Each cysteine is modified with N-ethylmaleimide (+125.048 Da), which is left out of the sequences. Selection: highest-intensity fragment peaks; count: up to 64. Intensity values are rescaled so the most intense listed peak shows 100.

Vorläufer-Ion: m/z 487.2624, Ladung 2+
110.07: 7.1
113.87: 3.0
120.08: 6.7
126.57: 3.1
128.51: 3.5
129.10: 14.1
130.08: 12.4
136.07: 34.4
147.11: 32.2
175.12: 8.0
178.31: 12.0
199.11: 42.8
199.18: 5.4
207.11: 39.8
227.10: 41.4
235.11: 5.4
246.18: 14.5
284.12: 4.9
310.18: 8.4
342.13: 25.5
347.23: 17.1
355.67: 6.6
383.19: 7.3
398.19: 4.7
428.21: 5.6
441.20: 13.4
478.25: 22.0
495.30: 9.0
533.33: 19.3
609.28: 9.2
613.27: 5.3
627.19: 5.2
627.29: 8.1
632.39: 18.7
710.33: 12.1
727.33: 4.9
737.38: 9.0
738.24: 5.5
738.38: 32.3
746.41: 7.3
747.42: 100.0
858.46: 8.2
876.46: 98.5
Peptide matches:
1) PEDVSVTVK [99%]
Modifications: none
Mass error: -2.6 ppm
Intensity explained: 68%
Cleavages seen: 7 of 8
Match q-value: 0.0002
Identified fragments: y1-H2O (129.10), y1-NH3 (130.08), y1 (147.11), a2 (199.11), b2 (227.10), y2 (246.18), b3 (342.13), y3 (347.23), b4 (441.20), p-H2O++ (478.25), y5 (533.33), b6-H2O (609.28), b6 (627.29), y6 (632.39), b7-H2O (710.33), y7 (747.42), y8-H2O (858.46), y8 (876.46)

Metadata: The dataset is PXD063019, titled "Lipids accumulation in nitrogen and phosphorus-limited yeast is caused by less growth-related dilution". The study's record names Yarrowia lipolytica and Rhodotorula toruloides. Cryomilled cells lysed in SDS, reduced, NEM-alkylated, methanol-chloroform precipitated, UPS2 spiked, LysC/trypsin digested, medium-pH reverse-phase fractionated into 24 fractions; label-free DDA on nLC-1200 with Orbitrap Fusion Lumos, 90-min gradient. The sample: strain: IFO0880; material: cells; method: label-free data-dependent acquisition, Orbitrap Fusion Lumos. The sample was digested using trypsin. Fragmentation was done with HCD.